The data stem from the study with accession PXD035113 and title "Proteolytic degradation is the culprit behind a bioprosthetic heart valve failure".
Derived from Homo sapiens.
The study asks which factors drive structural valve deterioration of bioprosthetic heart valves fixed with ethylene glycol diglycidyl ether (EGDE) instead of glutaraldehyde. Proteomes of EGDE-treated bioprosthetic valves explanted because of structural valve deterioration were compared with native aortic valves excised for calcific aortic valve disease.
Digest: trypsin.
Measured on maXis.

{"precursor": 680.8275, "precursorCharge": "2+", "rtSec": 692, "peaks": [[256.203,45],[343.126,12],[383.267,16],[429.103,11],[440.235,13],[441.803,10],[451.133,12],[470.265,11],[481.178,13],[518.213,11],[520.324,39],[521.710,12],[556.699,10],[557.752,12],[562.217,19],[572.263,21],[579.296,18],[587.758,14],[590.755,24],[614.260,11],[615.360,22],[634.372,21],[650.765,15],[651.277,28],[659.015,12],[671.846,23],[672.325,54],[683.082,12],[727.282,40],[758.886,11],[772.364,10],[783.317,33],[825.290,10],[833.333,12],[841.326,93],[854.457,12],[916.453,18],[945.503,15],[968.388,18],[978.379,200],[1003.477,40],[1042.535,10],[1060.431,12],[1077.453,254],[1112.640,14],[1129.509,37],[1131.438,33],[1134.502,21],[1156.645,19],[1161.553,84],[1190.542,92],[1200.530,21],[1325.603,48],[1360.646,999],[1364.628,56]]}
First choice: [Carbamidomethyl]-LIVHNGYC[Carbamidomethyl]DGR
Estimated confidence: 0.75
Matched peaks:
- a2, 256.20
- b3, 383.27
- y8-NH3^2, 481.18
- b4, 520.32
- b5, 634.37
- y6, 727.28
- y7, 841.33
- b7, 854.46
- y8, 978.38
- y9-NH3, 1060.43
- y9, 1077.45
- b9, 1129.51
- y10, 1190.54
- precursor, 1360.65